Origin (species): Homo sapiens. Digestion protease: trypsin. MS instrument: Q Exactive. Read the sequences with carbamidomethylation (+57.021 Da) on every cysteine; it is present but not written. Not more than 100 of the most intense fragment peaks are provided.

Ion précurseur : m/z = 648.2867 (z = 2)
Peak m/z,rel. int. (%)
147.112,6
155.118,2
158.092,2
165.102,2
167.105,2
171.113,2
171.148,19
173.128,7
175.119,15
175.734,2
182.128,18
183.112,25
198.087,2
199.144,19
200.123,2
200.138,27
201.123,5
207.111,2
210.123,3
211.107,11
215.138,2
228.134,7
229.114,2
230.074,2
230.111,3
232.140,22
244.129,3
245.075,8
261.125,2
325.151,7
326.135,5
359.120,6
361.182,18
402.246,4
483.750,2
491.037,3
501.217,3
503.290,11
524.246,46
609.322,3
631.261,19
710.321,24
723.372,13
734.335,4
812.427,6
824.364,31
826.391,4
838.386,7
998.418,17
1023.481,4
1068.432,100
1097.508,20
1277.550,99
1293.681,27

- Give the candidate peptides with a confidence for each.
  QVDENWYEGR
Conf.: very strong

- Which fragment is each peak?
  158.092: y1-NH3, 175.119: y1, 200.138: a2, 210.123: b2-H2O, 211.107: b2-NH3, 228.134: b2, 232.140: y2, 245.075: int. DE, 325.151: b3-H2O, 326.135: b3-NH3, 359.120: int. DEN, 361.182: y3, 524.246: y4, 710.321: y5, 824.364: y6, 1068.432: y8

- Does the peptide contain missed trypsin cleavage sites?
  No.

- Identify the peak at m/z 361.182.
  You are looking at y3 at m/z 361.182, which corresponds to the last 3 residues (EGR), charge 1+.

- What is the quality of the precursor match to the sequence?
  The theoretical m/z is 648.2862, which gives an error of +0.8 ppm.

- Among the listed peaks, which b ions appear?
  b2.